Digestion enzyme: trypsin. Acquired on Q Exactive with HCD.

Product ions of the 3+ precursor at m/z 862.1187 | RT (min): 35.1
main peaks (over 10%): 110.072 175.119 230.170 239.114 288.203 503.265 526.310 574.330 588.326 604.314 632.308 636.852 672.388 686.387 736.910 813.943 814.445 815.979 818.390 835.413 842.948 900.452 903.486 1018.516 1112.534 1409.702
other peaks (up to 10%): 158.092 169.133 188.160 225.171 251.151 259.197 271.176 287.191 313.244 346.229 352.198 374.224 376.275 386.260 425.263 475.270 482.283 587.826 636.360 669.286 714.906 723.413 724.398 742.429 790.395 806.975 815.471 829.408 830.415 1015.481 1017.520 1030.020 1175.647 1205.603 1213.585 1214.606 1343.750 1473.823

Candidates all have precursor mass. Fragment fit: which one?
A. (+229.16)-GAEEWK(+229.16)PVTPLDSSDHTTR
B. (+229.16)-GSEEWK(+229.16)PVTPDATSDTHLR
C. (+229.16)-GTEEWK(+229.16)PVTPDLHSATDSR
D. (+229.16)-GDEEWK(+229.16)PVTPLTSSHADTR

Answer B: (+229.16)-GSEEWK(+229.16)PVTPDATSDTHLR.

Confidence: secure
Fragment assignments:
mz,ion
110.072,immonium H
158.092,y1-NH3
175.119,y1
230.170,cleaved tag
239.114,internal TH
251.151,internal HL
259.197,a1
271.176,y2-NH3
287.191,b1
288.203,y2
346.229,a2
352.198,internal THL
374.224,b2
425.263,y3
475.270,a3
503.265,b3
526.310,y4
588.326,b6^2+
604.314,a4
632.308,b4
636.852,b7^2+
686.387,b8^2+
736.910,b9^2+
790.395,a5
818.390,b5
829.408,y7
842.948,b11^2+
900.452,y8
1015.481,y9
1030.020,b15^2+
1112.534,y10
1175.647,b6
1213.585,y11
1409.702,y13